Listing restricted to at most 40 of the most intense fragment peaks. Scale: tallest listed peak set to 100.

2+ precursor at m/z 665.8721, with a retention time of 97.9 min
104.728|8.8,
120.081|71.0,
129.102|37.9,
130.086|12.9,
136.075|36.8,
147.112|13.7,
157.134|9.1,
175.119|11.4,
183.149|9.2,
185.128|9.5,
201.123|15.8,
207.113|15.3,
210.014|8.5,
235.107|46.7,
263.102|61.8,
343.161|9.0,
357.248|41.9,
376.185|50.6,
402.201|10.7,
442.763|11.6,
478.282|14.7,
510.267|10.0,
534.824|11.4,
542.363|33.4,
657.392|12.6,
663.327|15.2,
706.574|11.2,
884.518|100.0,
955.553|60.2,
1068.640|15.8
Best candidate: FDLAGGIDGKPIK (prob. 0.50) or FDLAGGLDGKPIK (prob. 0.50)
These differ only by I and L, which have the same mass.
Measured neutral mass: 1329.730 Da
Ion assignments for the first candidate:
y9: 884.518
imm. F: 120.081
b2: 263.102
y10: 955.553
b3: 376.185
a2: 235.107
y3: 357.248
y1-H2O: 129.102
y5: 542.363
y11: 1068.640
y10^2+: 478.282
y1: 147.112
y1-NH3: 130.086
y6: 657.392
y9^2+: 442.763
y11^2+: 534.824
internal-LA: 185.128
internal-LA-CO: 157.134
internal-GGID: 343.161

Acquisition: Conditions of this sample: organism: microbial mat metagenome (Epsilon- and Gammaproteobacteria); material: filamentous microbial biofilm; setting: shallow-water marine gas vent, about 3 m depth; extract: total protein, Laemmli buffer and urea, in-gel trypsin digest; method: label-free nanoLC-MS/MS, C18, Q Exactive HF, data-dependent acquisition. Protein cleavage by trypsin.